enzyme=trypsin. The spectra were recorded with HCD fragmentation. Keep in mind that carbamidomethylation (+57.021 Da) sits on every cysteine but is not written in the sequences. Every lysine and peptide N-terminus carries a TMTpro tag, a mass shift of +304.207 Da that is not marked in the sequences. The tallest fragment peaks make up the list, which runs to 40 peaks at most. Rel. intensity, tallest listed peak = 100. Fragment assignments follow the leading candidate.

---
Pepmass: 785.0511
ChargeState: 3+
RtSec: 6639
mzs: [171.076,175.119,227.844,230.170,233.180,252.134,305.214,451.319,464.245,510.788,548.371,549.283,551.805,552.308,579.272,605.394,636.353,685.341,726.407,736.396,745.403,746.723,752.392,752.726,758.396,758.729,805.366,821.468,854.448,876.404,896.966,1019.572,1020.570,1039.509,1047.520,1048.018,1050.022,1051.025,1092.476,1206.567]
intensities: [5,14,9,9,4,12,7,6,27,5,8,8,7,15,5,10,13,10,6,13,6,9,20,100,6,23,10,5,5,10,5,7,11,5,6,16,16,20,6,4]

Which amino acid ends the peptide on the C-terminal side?
Arginine [R].

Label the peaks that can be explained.
y1: 175.119
y4: 464.245
y5: 579.272
y7: 805.366
y8: 876.404
y10: 1092.476
b2: 549.283
p-H3PO4+++: 752.392
tag ion: 305.214

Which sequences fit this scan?
EDKS(+79.97)LSEAPEDTSTR, very likely, 85%; else EDKSLS(+79.97)EAPEDTSTR, long shot, 10%
Too few site-determining ions to place the modification firmly.

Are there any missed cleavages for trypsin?
The peptide has 1, after K3.

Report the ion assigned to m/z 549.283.
m/z: 549.283 | Ion: b2 | Description: the first 2 residues (ED), charge 1+